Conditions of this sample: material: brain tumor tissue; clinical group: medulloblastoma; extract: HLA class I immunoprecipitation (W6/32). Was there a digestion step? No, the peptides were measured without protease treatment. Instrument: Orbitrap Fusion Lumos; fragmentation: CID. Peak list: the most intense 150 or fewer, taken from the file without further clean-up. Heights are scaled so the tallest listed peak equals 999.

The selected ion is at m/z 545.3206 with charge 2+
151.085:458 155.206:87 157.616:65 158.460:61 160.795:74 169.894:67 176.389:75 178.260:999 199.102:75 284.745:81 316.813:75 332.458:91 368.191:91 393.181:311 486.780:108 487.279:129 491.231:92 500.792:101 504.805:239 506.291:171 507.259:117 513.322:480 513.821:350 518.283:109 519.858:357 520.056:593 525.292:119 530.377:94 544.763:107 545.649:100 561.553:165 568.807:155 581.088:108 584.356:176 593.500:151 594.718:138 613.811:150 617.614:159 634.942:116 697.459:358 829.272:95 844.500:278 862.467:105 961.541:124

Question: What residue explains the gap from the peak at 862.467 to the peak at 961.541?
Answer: The step is 99.074; valine (V) has residue mass 99.068 and matches it.

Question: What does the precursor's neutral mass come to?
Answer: 1088.627 Da = 2 × (m/z − 1.00728).

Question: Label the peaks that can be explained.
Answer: precursor-64^2 513.322, b6 697.459, precursor-64^2 13C 513.821, y3 393.181, b7 844.500, b8^2 13C 487.279, y8 961.541, b8^2 486.780, y7 862.467

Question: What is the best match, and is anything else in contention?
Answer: KVKELVM[Oxidation]QV, very strong, 99%